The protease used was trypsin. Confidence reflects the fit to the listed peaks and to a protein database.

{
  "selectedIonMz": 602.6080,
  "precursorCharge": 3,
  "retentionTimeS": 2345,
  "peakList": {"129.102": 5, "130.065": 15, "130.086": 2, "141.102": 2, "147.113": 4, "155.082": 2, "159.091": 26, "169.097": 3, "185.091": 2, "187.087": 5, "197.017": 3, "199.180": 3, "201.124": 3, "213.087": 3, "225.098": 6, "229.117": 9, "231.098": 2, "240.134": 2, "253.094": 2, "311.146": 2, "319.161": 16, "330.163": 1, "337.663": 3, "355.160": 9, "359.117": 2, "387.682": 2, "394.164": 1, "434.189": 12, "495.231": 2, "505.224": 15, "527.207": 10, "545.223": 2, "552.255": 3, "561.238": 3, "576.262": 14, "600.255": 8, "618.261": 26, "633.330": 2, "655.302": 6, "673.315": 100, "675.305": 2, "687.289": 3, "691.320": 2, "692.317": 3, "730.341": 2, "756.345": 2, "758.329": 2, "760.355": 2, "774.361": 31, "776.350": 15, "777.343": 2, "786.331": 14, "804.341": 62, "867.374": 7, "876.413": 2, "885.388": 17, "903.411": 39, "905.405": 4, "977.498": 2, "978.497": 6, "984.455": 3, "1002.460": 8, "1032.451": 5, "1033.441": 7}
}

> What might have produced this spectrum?
N[Deamidated]HGPPGGWVETPAADGDK
Probability: 0.99

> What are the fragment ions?
m/z 129.102: y1-H2O
m/z 130.086: y1-NH3
m/z 141.102: PA-CO internal
m/z 147.113: y1
m/z 155.082: GP internal
m/z 159.091: W immonium
m/z 169.097: PA internal
m/z 201.124: VE-CO internal
m/z 213.087: ET-H2O internal
m/z 225.098: a2
m/z 229.117: VE internal
m/z 231.098: ET internal
m/z 240.134: PAA internal
m/z 253.094: b2
m/z 319.161: y3
m/z 330.163: VET internal
m/z 355.160: PAAD internal
m/z 359.117: ADGD internal
m/z 387.682: y8++
m/z 394.164: b8-NH3++
m/z 434.189: y4
m/z 495.231: PPGGW internal
m/z 505.224: y5
m/z 527.207: PAADGD internal
m/z 561.238: b6
m/z 576.262: y6
m/z 600.255: b7-H2O
m/z 618.261: b7
m/z 655.302: y7-H2O
m/z 673.315: y7
m/z 691.320: y14-H2O++
m/z 756.345: y8-H2O
m/z 774.361: y8
m/z 776.350: a8
m/z 786.331: b8-H2O
m/z 804.341: b8
m/z 903.411: b9
m/z 984.455: y10-H2O
m/z 1032.451: b10

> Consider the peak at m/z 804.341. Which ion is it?
The identity of the m/z 804.341 peak is b8: the first 8 residues (NHGPPGGW), charge 1+.